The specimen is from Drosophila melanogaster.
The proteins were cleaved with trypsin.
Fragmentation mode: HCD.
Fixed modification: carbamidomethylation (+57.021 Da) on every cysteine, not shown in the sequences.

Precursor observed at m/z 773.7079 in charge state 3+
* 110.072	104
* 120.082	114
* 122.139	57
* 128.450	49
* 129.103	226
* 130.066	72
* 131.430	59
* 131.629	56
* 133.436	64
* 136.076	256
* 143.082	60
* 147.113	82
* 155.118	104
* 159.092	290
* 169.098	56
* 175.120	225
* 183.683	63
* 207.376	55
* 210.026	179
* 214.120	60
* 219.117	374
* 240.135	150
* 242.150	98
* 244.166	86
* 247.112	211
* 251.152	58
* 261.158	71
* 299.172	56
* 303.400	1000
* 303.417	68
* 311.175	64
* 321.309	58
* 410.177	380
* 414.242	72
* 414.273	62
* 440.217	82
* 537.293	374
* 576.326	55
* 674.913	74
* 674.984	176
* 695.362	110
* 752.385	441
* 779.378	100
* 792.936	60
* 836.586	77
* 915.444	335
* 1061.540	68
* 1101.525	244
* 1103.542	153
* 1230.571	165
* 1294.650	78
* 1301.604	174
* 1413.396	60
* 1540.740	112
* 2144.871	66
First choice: M(+15.99)VYLQQPAAAEWYGSAPHQR (prob. 99%)
Modifications: oxidation on M1; Explained intensity: 55%; Bonds covered: 11 of 19; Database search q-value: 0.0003; Protein match: RE13370p (Dmel\CG11370, Q9VNS3); Taxon: Drosophila melanogaster; Stretches of unproven order: M1-V2, L4-Q6, P7-A9, S15-A16, P17-Q19
Assignments:
ion	m/z
y1	175.120
y4	537.293
y6	695.362
y7	752.385
y8	915.444
y9	1101.525
y10	1230.571
y11	1301.604
y14	1540.740
b2	247.112
b3	410.177
b6	779.378
a2	219.117
int(AA)	143.082
int(PA)	169.098
int(AAA)	214.120
int(PAA)	240.135
int(LQ)	242.150
int(PAAA)	311.175
int(PAAAE)	440.217
imm. H	110.072
imm. Y	136.076
imm. W	159.092